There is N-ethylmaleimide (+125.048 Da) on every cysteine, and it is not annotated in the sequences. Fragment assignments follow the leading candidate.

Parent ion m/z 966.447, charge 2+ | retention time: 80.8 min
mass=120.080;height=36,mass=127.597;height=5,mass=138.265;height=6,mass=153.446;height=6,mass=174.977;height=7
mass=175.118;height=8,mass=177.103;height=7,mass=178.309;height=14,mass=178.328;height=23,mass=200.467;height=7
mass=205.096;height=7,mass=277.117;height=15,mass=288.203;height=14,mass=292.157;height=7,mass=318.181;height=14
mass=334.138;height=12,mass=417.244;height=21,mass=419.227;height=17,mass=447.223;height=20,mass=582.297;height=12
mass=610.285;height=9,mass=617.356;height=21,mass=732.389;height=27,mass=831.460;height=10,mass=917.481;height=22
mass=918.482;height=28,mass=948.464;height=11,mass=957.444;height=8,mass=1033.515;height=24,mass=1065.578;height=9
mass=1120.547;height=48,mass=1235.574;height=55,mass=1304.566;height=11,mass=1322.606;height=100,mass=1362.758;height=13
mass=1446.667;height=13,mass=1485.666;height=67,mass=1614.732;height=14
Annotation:
mz,ion
175.12,y(1)
288.20,y(2)
417.24,y(3)
617.36,y(5)
732.39,y(6)
831.46,y(7)
918.48,y(8)
1033.52,y(9)
1120.55,y(10)
1235.57,y(11)
1322.61,y(12)
1485.67,y(13)
318.18,b(3)
447.22,b(4)
610.29,b(5)
419.23,a(4)
957.44,precursor-H2O++
177.10,int(GF-CO)
205.10,int(GF)
277.12,int(FE)
334.14,int(GFE)
120.08,immonium F
Matches:
* LGFEYSDSDSVDTVELR (near certain, 99%)
Formula: C83H126N20O33; Explained intensity: 76%; Bonds covered: 13 of 16; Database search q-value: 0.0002

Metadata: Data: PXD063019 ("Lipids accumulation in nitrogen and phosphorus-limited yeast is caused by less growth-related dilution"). Organisms in this study: Yarrowia lipolytica and Rhodotorula toruloides. The peptides result from digestion with trypsin. Fragmentation | HCD.